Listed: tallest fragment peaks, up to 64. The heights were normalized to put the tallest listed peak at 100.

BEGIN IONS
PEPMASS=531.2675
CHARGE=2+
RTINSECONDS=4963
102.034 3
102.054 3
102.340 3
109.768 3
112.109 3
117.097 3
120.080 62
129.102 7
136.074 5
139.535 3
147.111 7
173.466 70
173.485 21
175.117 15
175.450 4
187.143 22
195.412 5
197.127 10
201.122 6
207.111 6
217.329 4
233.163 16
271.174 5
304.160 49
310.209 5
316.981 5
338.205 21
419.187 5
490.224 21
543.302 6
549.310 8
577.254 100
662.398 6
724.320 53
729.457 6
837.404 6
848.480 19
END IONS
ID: [Gln->pyro-Glu]-QILFSADER - 99%
Modified residues: cyclisation to pyroglutamate on the N-terminus
Calculated monoisotopic mass: 1060.5189 Da
Precursor mass error: +1.4 ppm
Intensity explained: 60%
Bond coverage: 7 of 8
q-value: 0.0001
Residues whose order the peaks leave open: Q1-I2
Ion assignments: 175.117 = y1+; 304.160 = y2+; 419.187 = y3+; 490.224 = y4+; 577.254 = y5+; 724.320 = y6+; 837.404 = y7+; 338.205 = b3+; 207.111 = b2-H2O+; 197.127 = a2+; 310.209 = a3+; 102.054 = imm. E; 120.080 = imm. F

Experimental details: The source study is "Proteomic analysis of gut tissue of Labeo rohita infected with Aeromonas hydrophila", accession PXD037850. Source organism: Labeo rohita. Proteins were proteolysed with trypsin. Instrument: Orbitrap Fusion, HCD.